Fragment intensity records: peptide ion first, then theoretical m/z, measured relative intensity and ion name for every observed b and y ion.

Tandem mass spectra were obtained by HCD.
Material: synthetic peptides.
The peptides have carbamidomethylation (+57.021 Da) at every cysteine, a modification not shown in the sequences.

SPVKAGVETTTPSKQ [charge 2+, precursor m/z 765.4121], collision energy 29
147.076 12 y1
185.092 29 b2
275.171 18 y2
284.160 29 b3
362.203 6 y3
412.255 24 b4
459.256 100 y4
483.293 35 b5
540.314 12 b6
560.304 18 y5
623.836 29 y12^2
639.382 18 b7
661.352 6 y6
673.370 12 y13^2
692.378 18 b14^2
721.896 12 y14^2
762.399 12 y7
768.425 12 b8
869.473 6 b9
891.442 18 y8
970.520 6 b10
1047.532 41 y10
1071.568 47 b11
1118.569 47 y11
1246.664 18 y12
1255.653 6 b13

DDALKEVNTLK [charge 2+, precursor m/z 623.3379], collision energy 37
147.113 44 y1
231.061 92 b2
260.197 19 y2
302.098 100 b3
361.245 11 y3
415.182 12 b4
416.250 13 y7^2
472.792 5 y8^2
475.287 18 y4
493.743 2 b9^2
508.311 8 y9^2
543.277 4 b5
565.824 5 y10^2
574.356 22 y5
672.320 18 b6
703.398 49 y6
771.388 15 b7
831.493 54 y7
885.431 11 b8
944.578 11 y8
986.479 4 b9
1015.615 4 y9

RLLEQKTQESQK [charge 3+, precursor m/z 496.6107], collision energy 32
147.113 27 y1
270.192 16 b2
275.171 7 y2
362.203 23 y3
383.277 45 b3
384.740 3 b6^2
424.727 7 y7^2
435.264 18 b7^2
488.757 3 y8^2
499.293 5 b8^2
512.319 100 b4
563.814 9 b9^2
607.330 13 b10^2
619.305 25 y5
640.378 73 b5
671.360 9 b11^2
720.352 71 y6
768.473 43 b6
848.447 14 y7
869.520 4 b7